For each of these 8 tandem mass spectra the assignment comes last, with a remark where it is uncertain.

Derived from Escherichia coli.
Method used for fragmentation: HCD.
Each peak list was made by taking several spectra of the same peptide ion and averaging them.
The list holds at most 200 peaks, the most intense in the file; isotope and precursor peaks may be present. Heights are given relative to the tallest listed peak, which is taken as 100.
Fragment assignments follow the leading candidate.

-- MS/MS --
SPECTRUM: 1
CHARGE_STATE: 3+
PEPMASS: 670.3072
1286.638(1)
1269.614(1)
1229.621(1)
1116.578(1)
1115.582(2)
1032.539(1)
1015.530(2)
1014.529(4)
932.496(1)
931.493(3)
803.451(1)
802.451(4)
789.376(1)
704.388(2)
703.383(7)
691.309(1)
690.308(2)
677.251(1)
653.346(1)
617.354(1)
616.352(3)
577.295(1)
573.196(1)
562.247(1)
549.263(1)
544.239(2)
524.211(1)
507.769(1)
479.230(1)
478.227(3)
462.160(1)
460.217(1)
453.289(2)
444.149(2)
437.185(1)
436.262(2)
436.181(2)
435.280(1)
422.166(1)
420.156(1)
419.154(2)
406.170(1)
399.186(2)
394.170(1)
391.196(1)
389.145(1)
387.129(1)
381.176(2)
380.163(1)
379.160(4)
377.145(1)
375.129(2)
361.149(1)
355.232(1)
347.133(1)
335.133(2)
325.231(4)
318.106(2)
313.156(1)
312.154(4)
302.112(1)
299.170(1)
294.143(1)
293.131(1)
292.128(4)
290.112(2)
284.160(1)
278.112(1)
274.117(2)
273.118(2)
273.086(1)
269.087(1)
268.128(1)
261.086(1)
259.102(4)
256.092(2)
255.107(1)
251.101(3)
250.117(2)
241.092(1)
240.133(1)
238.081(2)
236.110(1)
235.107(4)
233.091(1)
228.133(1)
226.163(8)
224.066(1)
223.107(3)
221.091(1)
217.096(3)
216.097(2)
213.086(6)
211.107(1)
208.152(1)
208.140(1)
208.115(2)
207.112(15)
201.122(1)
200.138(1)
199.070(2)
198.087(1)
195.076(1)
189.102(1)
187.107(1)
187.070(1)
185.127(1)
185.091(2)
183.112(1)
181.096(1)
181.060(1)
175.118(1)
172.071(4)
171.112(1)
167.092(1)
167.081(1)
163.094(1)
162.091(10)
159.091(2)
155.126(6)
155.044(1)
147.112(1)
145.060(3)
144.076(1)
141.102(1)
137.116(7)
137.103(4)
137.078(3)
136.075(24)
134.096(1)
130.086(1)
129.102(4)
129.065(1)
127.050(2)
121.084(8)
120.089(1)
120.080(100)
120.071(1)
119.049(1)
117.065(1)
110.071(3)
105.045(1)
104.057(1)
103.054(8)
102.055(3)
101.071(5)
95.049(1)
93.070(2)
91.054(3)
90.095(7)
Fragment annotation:
147.112 → y1 +K
1269.614 → y10
235.107 → b2 +FS
292.128 → b3 +G
406.170 → b4 +N
129.102 → y1-18
130.086 → y1-17
200.138 → y2-18
201.122 → y2-17
217.096 → b2-18
274.117 → b3-18
389.145 → b4-17
207.112 → a2
117.065 → internal-SG-28
127.050 → internal-SG-18
144.076 → internal-GN-28
145.060 → internal-SG
171.112 → internal-VA
172.071 → internal-GN
187.107 → internal-VS
221.091 → internal-YG
223.107 → internal-SY-28
228.133 → internal-QV
233.091 → internal-SY-18
241.092 → internal-SGN-18
250.117 → internal-NY-28
251.101 → internal-SY
259.102 → internal-SGN
278.112 → internal-NY
290.112 → internal-M[Carbamidomethyl]T
299.170 → internal-QVA
335.133 → internal-GNY
361.149 → internal-SYQ-18
379.160 → internal-SYQ
391.196 → internal-YQV
422.166 → internal-SGNY
478.227 → internal-VSYQ
101.071 → Imm-Q
120.080 → Imm-F
136.075 → Imm-Y
121.084 → Imm-F isotope
137.078 → Imm-Y isotope
208.115 → a2 isotope
236.110 → b2 isotope
293.131 → b3 isotope
380.163 → internal-SYQ isotope
479.230 → internal-VSYQ isotope
Shortlist:
1. FSGNYGNM[Carbamidomethyl]TE[Carbamidomethyl]VSYQVAK | 0.55

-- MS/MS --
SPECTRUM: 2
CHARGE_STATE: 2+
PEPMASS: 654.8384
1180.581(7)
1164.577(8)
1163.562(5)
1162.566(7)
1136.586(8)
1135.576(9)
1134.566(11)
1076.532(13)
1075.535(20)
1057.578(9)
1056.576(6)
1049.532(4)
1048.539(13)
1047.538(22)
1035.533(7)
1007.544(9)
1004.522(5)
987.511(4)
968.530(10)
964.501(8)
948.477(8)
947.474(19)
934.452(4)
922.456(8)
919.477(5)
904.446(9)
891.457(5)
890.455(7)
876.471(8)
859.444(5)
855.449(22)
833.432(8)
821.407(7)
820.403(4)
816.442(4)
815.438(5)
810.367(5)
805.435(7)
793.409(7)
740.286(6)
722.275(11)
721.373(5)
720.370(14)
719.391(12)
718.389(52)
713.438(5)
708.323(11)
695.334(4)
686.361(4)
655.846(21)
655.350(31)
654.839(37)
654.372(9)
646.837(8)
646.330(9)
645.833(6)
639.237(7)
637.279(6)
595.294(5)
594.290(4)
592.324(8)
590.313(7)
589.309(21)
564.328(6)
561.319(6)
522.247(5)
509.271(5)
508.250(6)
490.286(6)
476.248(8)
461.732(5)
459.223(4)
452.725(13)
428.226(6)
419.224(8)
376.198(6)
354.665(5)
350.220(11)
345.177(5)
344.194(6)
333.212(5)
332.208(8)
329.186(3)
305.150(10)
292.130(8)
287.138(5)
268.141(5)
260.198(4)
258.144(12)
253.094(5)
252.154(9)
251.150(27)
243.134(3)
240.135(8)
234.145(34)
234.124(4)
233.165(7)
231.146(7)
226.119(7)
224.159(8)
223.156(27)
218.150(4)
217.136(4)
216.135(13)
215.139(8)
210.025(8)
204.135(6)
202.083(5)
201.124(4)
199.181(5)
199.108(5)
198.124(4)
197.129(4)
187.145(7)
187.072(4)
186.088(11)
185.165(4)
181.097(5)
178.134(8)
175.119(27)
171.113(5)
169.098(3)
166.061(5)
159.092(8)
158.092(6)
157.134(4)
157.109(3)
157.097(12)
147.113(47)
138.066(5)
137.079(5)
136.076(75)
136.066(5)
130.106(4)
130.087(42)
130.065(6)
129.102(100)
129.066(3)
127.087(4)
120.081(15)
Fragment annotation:
147.113 → y1 +K
234.145 → y2 +S
419.224 → y4 +GQ
476.248 → y5 +G
720.370 → y7 +PF
876.471 → y8 +R
1004.522 → y9 +Q
305.150 → b2 +[Formyl]-IY
589.309 → b4 +QR
686.361 → b5 +P
833.432 → b6 +F
890.455 → b7 +G
947.474 → b8 +G
1075.535 → b9 +Q
1162.566 → b10 +S
129.102 → y1-18
130.087 → y1-17
216.135 → y2-18
344.194 → y3-18
345.177 → y3-17
459.223 → y5-17
859.444 → y8-17
987.511 → y9-17
287.138 → b2-18
561.319 → a4
805.435 → a6
919.477 → a8
1047.538 → a9
1134.566 → a10
645.833 → prec-18(2+)
646.330 → prec-17(2+)
654.839 → prec(2+)
120.081 → Imm-F
136.076 → Imm-Y
130.106 → y1-18 isotope
137.079 → Imm-Y isotope
217.136 → y2-18 isotope
590.313 → b4 isotope
646.837 → prec-17(2+) isotope
655.350 → prec(2+) isotope
655.846 → prec(2+) 2nd isotope
721.373 → y7 isotope
891.457 → b7 isotope
948.477 → b8 isotope
1048.539 → a9 isotope
1049.532 → a9 2nd isotope
1076.532 → b9 isotope
1135.576 → a10 isotope
1136.586 → a10 2nd isotope
1163.562 → b10 isotope
Shortlist:
1. [Formyl]-IYQRPFGGQSK | 0.99
Modified residues: formylation on the N-terminus | Formula: C59H89N17O17

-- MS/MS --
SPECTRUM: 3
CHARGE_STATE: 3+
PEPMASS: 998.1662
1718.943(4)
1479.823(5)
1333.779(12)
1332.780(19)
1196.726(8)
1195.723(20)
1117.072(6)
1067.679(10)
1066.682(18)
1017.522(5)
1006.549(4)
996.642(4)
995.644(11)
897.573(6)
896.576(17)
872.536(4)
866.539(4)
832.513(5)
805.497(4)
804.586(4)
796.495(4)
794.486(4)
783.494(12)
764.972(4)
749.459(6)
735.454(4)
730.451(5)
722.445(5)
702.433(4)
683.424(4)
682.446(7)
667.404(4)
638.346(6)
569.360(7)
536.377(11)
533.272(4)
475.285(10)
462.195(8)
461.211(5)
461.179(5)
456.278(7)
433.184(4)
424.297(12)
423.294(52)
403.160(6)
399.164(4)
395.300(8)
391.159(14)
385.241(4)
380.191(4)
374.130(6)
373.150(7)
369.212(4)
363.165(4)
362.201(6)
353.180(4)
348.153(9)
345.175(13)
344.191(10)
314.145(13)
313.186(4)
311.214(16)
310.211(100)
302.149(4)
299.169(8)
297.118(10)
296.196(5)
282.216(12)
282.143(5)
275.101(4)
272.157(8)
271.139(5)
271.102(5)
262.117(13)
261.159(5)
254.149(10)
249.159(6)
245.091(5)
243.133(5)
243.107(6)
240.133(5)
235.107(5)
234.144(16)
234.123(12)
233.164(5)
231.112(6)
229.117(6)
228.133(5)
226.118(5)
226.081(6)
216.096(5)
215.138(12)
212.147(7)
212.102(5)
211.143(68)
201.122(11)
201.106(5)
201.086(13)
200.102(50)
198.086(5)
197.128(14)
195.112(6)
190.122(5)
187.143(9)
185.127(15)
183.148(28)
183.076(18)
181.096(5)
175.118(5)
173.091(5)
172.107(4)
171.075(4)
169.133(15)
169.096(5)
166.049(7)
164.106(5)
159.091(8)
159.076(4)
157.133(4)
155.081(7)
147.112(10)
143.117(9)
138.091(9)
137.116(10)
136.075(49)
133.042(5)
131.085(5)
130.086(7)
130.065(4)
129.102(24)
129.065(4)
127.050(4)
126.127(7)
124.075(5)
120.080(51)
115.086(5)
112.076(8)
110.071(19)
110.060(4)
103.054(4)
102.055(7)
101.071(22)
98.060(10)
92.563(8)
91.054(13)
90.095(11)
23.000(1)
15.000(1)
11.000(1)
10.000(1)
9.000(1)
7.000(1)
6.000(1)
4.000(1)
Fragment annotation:
147.112 → y1 +K
234.144 → y2 +S
362.201 → y3 +Q
475.285 → y4 +L
638.346 → y5 +Y
1006.549 → y9
1479.823 → y13
1017.522 → y17(2+)
1117.072 → y19(2+) +AQ
200.102 → b2 +AQ
314.145 → b3 +N
461.211 → b4 +F
129.102 → y1-18
130.086 → y1-17
344.191 → y3-18
345.175 → y3-17
173.091 → y3-17(2+)
183.076 → b2-17
297.118 → b3-17
172.107 → a2
254.149 → internal-SLA-18
272.157 → internal-SLA
299.169 → internal-VAQ
348.153 → internal-FEA
363.165 → internal-AQY
369.212 → internal-PSLA
373.150 → internal-NFE-18
391.159 → internal-NFE
462.195 → internal-NFEA
101.071 → Imm-Q
102.055 → Imm-E
120.080 → Imm-F
136.075 → Imm-Y
201.106 → b2 isotope
Shortlist:
1. AQNFEAVAQYQF[Deamidated]DFGLRPSLAYLQSK | 0.90
Modified residues: deamidation on F12 | Formula: C138H202N34O41

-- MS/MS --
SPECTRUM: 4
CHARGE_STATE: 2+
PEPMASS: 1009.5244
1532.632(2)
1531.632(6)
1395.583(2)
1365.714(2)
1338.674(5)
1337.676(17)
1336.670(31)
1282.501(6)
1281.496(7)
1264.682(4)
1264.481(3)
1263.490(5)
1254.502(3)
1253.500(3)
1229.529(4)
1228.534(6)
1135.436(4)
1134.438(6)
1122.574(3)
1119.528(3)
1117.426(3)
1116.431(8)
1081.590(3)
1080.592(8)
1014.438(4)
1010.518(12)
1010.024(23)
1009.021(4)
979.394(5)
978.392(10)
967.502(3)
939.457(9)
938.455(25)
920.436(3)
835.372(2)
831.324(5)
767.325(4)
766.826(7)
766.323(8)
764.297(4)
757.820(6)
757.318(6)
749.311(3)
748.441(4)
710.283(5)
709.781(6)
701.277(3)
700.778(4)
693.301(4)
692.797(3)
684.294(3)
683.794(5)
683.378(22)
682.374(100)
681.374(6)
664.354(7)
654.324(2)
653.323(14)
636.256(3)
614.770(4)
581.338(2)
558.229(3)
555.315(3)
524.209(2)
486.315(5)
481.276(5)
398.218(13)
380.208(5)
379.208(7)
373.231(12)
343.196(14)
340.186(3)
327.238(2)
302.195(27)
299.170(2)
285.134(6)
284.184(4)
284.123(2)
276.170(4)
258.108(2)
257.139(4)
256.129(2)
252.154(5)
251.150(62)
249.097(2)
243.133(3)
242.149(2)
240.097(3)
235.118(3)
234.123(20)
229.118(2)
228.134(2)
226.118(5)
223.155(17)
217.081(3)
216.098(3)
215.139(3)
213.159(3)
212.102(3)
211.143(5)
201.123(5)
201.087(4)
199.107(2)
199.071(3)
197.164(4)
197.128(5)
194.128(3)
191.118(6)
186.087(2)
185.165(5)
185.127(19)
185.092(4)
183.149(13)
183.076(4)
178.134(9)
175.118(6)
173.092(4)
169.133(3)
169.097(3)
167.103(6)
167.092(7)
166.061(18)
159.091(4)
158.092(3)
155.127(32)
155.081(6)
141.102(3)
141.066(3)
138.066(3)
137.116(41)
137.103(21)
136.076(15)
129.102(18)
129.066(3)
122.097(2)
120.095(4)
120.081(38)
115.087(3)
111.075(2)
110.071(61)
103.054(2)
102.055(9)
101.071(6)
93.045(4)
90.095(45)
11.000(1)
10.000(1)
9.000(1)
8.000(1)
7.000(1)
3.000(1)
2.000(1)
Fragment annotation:
185.127 → y1 +R[Label:13C(6)15N(4)]
343.196 → y3 +GT
682.374 → y6 +PIE
967.502 → y9 +AVD
1080.592 → y10 +I
1365.714 → y13 +AVD
481.276 → b5
653.323 → b7 +GD
938.455 → b10 +AVD
1122.574 → b12 +IA
1336.670 → b14 +VD
920.436 → b10-18
129.102 → a2
216.098 → internal-GTG
340.186 → internal-PIE
102.055 → Imm-E
654.324 → b7 isotope
683.378 → y6 isotope
939.457 → b10 isotope
1081.590 → y10 isotope
1337.676 → b14 isotope
1338.674 → b14 2nd isotope
Shortlist:
1. VGTGR[Label:13C(6)15N(4)]GDAVDIAVDPIEGTR[Label:13C(6)15N(4)] | 0.90
Modified residues: a heavy SILAC label on R5 and a heavy SILAC label on R20 | Formula: C71[13C]12H140N18[15N]8O31

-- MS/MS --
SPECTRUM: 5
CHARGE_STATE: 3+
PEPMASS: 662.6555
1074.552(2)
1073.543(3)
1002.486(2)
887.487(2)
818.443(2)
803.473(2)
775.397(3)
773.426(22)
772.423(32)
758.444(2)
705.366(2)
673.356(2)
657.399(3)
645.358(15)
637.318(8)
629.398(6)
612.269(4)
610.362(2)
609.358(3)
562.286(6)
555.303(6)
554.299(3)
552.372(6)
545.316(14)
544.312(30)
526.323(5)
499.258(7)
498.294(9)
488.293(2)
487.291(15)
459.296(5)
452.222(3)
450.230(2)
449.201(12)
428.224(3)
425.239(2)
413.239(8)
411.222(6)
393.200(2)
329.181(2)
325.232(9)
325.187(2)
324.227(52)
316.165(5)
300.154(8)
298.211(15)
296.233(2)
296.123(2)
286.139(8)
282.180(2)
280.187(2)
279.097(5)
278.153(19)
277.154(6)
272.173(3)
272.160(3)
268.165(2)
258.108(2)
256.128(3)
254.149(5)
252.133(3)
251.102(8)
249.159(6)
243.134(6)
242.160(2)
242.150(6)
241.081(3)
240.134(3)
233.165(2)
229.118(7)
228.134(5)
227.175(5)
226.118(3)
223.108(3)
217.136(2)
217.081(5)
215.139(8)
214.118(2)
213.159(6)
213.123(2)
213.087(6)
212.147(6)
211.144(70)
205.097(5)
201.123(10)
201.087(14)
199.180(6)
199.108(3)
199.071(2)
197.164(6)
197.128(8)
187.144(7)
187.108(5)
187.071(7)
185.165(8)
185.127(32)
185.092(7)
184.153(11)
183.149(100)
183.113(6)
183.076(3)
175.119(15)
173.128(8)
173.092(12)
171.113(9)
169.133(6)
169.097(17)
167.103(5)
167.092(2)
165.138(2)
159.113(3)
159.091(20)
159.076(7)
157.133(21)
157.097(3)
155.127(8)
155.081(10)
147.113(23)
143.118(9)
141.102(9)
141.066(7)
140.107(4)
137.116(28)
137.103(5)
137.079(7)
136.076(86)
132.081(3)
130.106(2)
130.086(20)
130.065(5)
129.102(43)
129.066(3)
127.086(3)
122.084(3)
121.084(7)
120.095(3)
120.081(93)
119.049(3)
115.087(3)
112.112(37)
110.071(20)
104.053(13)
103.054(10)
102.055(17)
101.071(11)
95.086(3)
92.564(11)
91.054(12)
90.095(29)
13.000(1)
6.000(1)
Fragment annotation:
185.127 → y1 +R[Label:13C(6)15N(4)]
298.211 → y2 +L
498.294 → y4 +AE
645.358 → y5 +F
758.444 → y6 +L
887.487 → y7 +E
1073.543 → y9 +GE
201.087 → b2 +AE
183.076 → b2-18
173.092 → a2
256.128 → internal-SPA
316.165 → internal-PAF
102.055 → Imm-E
120.081 → Imm-F
136.076 → Imm-Y
121.084 → Imm-F isotope
137.079 → Imm-Y isotope
1074.552 → y9 isotope
Shortlist:
1. AEYSPAFFGEELFAELR[Label:13C(6)15N(4)] | 0.90
Modified residues: a heavy SILAC label on R17 | Formula: C87[13C]6H130N16[15N]4O28

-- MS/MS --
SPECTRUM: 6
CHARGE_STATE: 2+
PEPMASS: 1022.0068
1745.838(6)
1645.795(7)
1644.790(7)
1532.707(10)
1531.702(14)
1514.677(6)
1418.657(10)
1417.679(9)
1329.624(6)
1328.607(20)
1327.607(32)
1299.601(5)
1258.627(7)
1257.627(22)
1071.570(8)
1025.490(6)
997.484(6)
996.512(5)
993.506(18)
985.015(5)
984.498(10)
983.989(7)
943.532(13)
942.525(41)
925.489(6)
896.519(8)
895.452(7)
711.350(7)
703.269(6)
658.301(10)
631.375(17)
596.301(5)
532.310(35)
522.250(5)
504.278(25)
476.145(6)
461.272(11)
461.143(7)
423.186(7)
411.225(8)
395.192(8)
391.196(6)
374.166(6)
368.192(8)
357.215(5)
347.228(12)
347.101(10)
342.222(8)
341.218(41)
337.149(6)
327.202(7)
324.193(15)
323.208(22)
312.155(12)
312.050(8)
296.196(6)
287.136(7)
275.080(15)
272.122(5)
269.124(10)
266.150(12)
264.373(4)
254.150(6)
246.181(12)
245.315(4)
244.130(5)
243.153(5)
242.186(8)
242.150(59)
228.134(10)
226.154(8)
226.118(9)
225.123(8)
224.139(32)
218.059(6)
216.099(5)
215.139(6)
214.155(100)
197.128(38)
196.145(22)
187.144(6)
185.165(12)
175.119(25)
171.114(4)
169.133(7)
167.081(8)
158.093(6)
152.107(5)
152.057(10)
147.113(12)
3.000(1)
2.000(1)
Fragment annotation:
147.113 → y1 +K
246.181 → y2 +V
347.228 → y3 +T
461.272 → y4 +N
532.310 → y5 +A
631.375 → y6 +V
242.150 → b2 +QI
341.218 → b3 +V
224.139 → b2-18
225.123 → b2-17
323.208 → b3-18
324.193 → b3-17
711.350 → b6-17
214.155 → a2
269.124 → internal-ANT-18
287.136 → internal-ANT
327.202 → internal-VLN
347.101 → internal-C[Carbamidomethyl]GE
461.143 → internal-NC[Carbamidomethyl]GE
476.145 → internal-C[Carbamidomethyl]GEE
243.153 → b2 isotope
342.222 → b3 isotope
Shortlist:
1. QIVLNC[Carbamidomethyl]GEEPS[Malonyl]VVANTVK | 0.99
Modified residues: carbamidomethylation on C6 and malonylation on S11 | Formula: C86H143N23O32S

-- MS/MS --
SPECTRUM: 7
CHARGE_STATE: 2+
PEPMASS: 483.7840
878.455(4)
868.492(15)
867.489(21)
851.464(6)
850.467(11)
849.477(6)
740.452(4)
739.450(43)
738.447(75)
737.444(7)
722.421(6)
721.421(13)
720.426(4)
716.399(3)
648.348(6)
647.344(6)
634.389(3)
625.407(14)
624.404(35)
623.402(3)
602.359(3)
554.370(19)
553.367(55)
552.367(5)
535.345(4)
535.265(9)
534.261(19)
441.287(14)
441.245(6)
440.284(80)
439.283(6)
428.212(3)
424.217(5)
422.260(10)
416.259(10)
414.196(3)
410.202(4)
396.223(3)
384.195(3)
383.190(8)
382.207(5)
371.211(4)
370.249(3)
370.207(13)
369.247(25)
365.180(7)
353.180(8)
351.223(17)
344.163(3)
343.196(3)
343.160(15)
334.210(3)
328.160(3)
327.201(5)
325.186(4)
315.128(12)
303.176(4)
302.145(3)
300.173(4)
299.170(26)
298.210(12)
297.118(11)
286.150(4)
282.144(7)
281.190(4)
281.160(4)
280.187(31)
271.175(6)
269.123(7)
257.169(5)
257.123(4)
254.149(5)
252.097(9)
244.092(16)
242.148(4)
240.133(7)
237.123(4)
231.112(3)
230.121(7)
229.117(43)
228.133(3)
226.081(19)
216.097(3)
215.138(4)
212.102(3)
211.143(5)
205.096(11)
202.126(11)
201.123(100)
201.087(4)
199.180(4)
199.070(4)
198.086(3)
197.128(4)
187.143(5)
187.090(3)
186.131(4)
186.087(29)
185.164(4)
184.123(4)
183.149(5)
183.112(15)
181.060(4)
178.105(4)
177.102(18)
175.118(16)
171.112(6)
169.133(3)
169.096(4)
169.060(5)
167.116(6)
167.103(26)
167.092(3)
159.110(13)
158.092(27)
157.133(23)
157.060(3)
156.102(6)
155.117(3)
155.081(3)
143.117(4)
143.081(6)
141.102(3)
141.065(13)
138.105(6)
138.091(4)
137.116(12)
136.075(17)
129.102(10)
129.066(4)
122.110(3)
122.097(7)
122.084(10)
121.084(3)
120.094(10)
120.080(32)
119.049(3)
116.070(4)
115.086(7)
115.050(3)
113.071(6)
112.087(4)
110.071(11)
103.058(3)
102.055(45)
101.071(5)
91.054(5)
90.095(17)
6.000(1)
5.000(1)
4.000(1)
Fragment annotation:
298.210 → y2 +LR[Label:13C(6)15N(4)]
369.247 → y3 +A
440.284 → y4 +A
553.367 → y5 +L
624.404 → y6 +A
738.447 → y7 +N
867.489 → y8 +E
229.117 → b2 +VE
343.160 → b3 +N
414.196 → b4 +A
167.116 → y1-18
721.421 → y7-17
849.477 → y8-18
850.467 → y8-17
201.123 → a2
297.118 → internal-ENA-18
299.170 → internal-NAL
315.128 → internal-ENA
327.201 → internal-ALAA
370.207 → internal-NALA
428.212 → internal-ENAL
102.055 → Imm-E
103.058 → Imm-E isotope
202.126 → a2 isotope
230.121 → b2 isotope
300.173 → internal-NAL isotope
344.163 → b3 isotope
370.249 → y3 isotope
371.211 → internal-NALA isotope
441.287 → y4 isotope
554.370 → y5 isotope
625.407 → y6 isotope
722.421 → y7-17 isotope
739.450 → y7 isotope
740.452 → y7 2nd isotope
851.464 → y8-17 isotope
868.492 → y8 isotope
Shortlist:
1. VENALAALR[Label:13C(6)15N(4)] | 0.99
Modified residues: a heavy SILAC label on R9 | Formula: C35[13C]6H73N9[15N]4O13

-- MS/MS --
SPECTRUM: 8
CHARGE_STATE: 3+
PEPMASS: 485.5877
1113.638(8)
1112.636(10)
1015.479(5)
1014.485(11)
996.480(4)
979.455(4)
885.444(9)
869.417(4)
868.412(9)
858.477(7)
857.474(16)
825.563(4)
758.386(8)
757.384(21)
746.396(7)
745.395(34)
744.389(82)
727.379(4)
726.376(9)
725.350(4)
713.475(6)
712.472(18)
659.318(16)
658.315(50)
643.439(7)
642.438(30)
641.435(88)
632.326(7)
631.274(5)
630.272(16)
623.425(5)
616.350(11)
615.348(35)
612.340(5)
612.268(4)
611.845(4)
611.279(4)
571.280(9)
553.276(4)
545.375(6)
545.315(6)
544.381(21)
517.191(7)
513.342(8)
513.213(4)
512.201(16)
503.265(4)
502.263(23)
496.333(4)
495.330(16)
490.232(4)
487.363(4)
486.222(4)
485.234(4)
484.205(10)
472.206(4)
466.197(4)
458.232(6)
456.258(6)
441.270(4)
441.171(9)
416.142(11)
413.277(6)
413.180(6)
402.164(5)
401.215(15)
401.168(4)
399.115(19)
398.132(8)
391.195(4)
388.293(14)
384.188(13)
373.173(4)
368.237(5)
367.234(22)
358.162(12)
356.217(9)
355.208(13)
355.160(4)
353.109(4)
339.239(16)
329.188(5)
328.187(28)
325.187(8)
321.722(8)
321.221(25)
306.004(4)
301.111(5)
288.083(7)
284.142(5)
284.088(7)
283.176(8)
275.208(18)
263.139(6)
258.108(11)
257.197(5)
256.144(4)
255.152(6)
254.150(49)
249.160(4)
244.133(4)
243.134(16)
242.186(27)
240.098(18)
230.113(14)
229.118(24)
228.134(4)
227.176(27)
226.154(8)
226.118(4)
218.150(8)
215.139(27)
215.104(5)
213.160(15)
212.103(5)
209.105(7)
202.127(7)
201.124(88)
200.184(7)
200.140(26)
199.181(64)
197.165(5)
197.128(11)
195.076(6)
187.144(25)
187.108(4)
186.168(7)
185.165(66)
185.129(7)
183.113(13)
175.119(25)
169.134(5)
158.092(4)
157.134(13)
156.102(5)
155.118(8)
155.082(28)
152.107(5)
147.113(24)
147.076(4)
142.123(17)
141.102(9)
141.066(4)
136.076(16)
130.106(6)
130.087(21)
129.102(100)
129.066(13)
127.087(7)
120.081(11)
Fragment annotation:
147.113 → y1 +K
218.150 → y2 +A
355.208 → y3 +H
456.258 → y4 +T
571.280 → y5 +S[Formyl]
658.315 → y6 +S
757.384 → y7 +V
885.444 → y8 +Q
1014.485 → y9 +E
213.160 → b2 +LV
328.187 → b3 +D
441.270 → b4 +I
129.102 → y1-18
130.087 → y1-17
200.140 → y2-18
201.124 → y2-17
553.276 → y5-18
868.412 → y8-17
996.480 → y9-18
185.165 → a2
413.277 → a4
358.162 → internal-DIE
441.171 → internal-SS[Formyl]TH
486.222 → internal-DIEQ
130.106 → y1-18 isotope
186.168 → a2 isotope
202.127 → y2-17 isotope
329.188 → b3 isotope
659.318 → y6 isotope
758.386 → y7 isotope
869.417 → y8-17 isotope
1015.479 → y9 isotope
Shortlist:
1. LVDIEQVSS[Formyl]THAK | 0.90
2. LVDIEQVS[Formyl]STHAK | 0.05
Same sequence; the site is what is uncertain.
Modified residues: formylation on S9 | Formula: C62H103N17O23